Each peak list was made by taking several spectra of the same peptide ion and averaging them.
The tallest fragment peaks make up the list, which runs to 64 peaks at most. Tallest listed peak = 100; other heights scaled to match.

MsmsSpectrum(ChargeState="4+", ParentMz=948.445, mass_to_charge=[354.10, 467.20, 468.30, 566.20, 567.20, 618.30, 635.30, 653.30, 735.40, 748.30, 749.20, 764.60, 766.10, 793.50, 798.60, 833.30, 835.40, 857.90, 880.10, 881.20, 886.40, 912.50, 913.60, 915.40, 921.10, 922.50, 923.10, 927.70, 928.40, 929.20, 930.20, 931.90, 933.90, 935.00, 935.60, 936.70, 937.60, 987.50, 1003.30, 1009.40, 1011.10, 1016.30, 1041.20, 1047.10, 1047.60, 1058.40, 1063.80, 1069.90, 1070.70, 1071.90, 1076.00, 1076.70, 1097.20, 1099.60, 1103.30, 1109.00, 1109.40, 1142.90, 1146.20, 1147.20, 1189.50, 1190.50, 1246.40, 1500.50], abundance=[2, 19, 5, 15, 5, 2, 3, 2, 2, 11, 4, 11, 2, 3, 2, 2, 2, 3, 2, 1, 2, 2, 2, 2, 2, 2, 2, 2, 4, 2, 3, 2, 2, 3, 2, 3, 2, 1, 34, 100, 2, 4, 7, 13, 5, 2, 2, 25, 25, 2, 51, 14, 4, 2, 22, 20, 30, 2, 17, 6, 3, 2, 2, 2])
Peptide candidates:
#1 Q(pyro)GANIVSLPEC(cam)FNSPYGTNYFPEYAEKIPGESTK (fairly high)
Modified residues: cyclisation to pyroglutamate on Q1 and carbamidomethylation on C11; Calculated mass: 3789.7509 Da; Intensity explained: 70%; Cleavages seen: 9 of 33
Peaks accounted for:
ion	m/z
b5	467.20
b5 isotope	468.30
b6	566.20
b6 isotope	567.20
b7-H2O	635.30
b7	653.30
b8-H2O	748.30
b8-H2O isotope	749.20
y20 3+	764.60
y21 3+	793.50
y14 2+	798.60
y15 2+	880.10
y26-H2O 3+	1003.30
y26 3+	1009.40
y18 2+	1016.30
y27 3+	1047.10
y28-H2O 3+	1069.90
y28 3+	1076.00
y29-NH3 3+ or y29-H2O 3+	1103.30
y29 3+	1109.00
y20 2+	1146.20
y21 2+	1189.50
b14	1500.50

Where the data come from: The sample analysed here came from Rattus norvegicus. Peptides were fragmented with CID. The fragment scans are low resolution (about ±0.5 m/z).